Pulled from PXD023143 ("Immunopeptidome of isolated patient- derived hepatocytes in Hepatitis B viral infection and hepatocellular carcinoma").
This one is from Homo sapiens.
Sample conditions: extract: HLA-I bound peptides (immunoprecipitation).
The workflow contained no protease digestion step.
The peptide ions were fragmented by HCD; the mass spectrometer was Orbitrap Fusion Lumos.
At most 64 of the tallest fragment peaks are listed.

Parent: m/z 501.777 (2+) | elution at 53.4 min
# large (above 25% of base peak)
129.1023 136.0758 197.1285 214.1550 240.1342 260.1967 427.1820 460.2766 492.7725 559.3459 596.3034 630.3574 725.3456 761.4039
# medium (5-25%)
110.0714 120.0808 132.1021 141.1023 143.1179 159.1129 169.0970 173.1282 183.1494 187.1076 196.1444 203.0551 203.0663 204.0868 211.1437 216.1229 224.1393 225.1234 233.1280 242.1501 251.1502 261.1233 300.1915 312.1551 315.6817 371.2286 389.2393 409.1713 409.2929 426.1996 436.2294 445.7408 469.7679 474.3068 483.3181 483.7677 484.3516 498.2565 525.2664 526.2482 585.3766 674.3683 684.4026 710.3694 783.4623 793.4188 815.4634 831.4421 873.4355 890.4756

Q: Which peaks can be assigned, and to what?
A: 132.1021 [y1] | 203.0663 [internal SD] | 214.1550 [a2] | 224.1393 [b2-H2O] | 225.1234 [b2-NH3] | 242.1501 [b2] | 260.1967 [y2] | 312.1551 [b3-NH3] | 371.2286 [y3-H2O] | 389.2393 [y3] | 426.1996 [b4-H2O] | 427.1820 [b4-NH3] | 436.2294 [b8(2+)] | 460.2766 [y4] | 492.7725 [precursor-H2O(2+)] | 525.2664 [b5-H2O] | 526.2482 [b5-NH3] | 559.3459 [y5] | 596.3034 [b6-H2O] | 674.3683 [y6] | 725.3456 [b7-H2O] | 761.4039 [y7]

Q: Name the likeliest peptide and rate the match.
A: QLSDVAEKL
Reliability: almost certain, 99%
Runners-up: none

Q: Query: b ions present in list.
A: b2 and b8.

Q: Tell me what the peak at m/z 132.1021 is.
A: Identity of m/z 132.1021: y1 - the last residue (L), charge 1+.

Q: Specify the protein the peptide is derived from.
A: E3 ubiquitin-protein ligase RNF213 (RNF213, Q63HN8), residues 2584 to 2592.

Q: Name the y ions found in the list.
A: y1, y2, y3, y4, y5, y6 and y7.